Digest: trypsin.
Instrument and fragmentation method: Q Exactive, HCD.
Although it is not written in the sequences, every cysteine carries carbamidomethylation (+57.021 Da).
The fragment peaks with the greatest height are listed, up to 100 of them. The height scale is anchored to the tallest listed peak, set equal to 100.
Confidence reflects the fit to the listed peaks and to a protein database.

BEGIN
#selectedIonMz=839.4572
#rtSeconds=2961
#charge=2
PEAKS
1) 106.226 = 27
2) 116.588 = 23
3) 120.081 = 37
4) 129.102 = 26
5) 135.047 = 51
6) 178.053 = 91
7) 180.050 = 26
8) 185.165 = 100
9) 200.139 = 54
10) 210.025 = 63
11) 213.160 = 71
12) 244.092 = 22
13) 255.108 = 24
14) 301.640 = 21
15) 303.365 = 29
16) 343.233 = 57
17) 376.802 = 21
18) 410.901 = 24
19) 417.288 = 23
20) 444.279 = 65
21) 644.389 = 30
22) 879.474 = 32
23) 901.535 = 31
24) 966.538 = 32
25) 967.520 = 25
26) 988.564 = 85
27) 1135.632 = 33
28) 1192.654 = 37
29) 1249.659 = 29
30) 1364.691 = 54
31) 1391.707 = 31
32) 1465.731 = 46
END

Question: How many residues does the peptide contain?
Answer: Length: 17 residues.

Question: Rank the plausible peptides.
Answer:
1) VLTDGGFSSGITVTPVK, probability 0.99

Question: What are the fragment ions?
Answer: y3 at 343.233, y4 at 444.279, y6 at 644.389, y9 at 901.535, y10 at 988.564, y11 at 1135.632, y12 at 1192.654, y13 at 1249.659, y14 at 1364.691, y15 at 1465.731, b2 at 213.160, y1-18 at 129.102, a2 at 185.165, imm F at 120.081

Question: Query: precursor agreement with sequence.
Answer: Error in ppm: +0.8 (calculated m/z 839.4565).

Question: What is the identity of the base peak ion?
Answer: It is a2 at m/z 185.165: the first 2 residues (VL), charge 1+, minus CO.

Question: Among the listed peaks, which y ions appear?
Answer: y3, y4, y6, y9, y10, y11, y12, y13, y14 and y15.

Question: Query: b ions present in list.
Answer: b2.